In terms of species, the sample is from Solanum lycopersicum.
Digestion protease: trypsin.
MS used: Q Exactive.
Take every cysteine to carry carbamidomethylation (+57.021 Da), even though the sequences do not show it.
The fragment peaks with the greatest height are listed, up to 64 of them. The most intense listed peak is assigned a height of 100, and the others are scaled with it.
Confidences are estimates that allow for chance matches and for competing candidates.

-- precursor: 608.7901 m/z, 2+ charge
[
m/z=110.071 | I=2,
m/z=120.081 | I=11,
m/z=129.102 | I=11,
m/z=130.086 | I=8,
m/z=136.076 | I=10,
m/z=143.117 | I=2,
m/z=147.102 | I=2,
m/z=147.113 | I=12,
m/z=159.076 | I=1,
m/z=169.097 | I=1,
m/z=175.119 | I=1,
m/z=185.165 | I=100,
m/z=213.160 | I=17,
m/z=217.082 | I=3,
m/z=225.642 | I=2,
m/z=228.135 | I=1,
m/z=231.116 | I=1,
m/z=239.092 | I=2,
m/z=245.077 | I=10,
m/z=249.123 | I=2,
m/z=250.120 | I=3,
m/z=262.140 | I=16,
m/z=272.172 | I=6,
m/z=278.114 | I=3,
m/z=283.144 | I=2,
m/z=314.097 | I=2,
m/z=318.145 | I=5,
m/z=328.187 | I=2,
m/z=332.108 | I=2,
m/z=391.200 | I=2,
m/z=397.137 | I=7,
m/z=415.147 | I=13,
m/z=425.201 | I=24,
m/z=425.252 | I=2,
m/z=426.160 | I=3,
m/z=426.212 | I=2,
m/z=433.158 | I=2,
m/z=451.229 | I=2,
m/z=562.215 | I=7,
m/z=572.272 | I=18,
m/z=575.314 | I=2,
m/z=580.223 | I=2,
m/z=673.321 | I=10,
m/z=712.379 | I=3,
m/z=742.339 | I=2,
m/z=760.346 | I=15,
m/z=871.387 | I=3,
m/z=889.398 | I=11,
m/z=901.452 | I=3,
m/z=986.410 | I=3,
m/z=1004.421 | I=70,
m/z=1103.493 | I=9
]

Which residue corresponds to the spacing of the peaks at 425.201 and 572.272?
Observed difference: 147.071. Matching residue: phenylalanine (F). Residue mass: 147.068.

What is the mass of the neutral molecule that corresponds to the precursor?
1215.566 Da, i.e. (m/z − 1.00728) × 2.

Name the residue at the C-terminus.
Lysine, symbol K.

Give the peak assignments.
y1 +K at 147.11; y2 +D at 262.14; y3 +Y at 425.20; y4 +F at 572.27; y5 +T at 673.32; y6 +S at 760.35; y7 +E at 889.40; y8 +D at 1004.42; y9 +V at 1103.49; b2 +LV at 213.16; b3 +D at 328.19; y1-18 at 129.10; y1-17 at 130.09; y6-18 at 742.34; y7-18 at 871.39; y8-18 at 986.41; a2 at 185.17; internal ES at 217.08; internal DE at 245.08; internal TF at 249.12; internal DES-18 at 314.10; internal DES at 332.11; internal DEST at 433.16; imm. F at 120.08; imm. Y at 136.08

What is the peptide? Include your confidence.
LVDESTFYDK [99%]

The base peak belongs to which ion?
Peak m/z 185.165 -> a2: the first 2 residues (LV), charge 1+, minus CO.